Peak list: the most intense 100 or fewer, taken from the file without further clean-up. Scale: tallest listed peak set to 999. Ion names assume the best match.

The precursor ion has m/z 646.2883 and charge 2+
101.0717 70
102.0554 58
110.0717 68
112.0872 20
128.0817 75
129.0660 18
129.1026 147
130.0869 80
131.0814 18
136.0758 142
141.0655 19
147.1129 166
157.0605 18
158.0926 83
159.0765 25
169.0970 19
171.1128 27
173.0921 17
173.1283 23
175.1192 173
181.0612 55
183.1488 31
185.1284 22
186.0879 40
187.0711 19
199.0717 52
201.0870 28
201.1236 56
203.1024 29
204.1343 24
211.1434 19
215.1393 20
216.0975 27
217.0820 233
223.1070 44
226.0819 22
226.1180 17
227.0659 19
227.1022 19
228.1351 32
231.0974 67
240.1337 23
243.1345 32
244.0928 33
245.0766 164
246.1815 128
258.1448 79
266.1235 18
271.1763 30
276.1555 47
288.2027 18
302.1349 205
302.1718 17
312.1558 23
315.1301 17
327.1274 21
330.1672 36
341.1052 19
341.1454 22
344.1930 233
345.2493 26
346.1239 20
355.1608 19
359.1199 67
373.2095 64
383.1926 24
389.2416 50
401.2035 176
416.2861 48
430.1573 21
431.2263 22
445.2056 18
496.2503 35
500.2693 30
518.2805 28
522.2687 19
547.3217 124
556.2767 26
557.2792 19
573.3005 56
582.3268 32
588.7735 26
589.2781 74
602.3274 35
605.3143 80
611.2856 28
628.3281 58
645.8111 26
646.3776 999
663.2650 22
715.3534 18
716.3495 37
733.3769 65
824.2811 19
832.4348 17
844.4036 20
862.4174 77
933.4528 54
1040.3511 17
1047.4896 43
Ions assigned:
a2	217.0820
y1	147.1129
b2	245.0766
y1-H2O	129.1026
y1-NH3	130.0869
y5	605.3143
y2-H2O	258.1448
y7	862.4174
immonium Q	101.0717
b3	359.1199
y6	733.3769
immonium E	102.0554
y8	933.4528
y3	389.2416
y2	276.1555
y9	1047.4896
y6-NH3	716.3495
SEI internal	330.1672
y4-H2O	500.2693
y4	518.2805
y10 2+	588.7735
SEI-H2O internal	312.1558
b4	430.1573
y7-H2O	844.4036
b2-H2O	227.0659
b3-H2O	341.1052
ENA internal	315.1301
Putative peptide: DENAEQSEIEK
Estimated probability: 99%
Other possibilities: none
Mods: none
Mass error: +3.5 ppm
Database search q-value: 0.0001
Precursor neutral mass: 1290.562 Da

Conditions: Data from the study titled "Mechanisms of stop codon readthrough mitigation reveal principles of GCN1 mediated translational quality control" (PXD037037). Organisms in this study: Caenorhabditis elegans and Homo sapiens. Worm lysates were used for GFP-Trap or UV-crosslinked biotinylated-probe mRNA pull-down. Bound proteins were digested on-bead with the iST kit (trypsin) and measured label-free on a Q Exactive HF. Protease: trypsin. The instrument in this experiment was Q Exactive HF; ions were fragmented by HCD.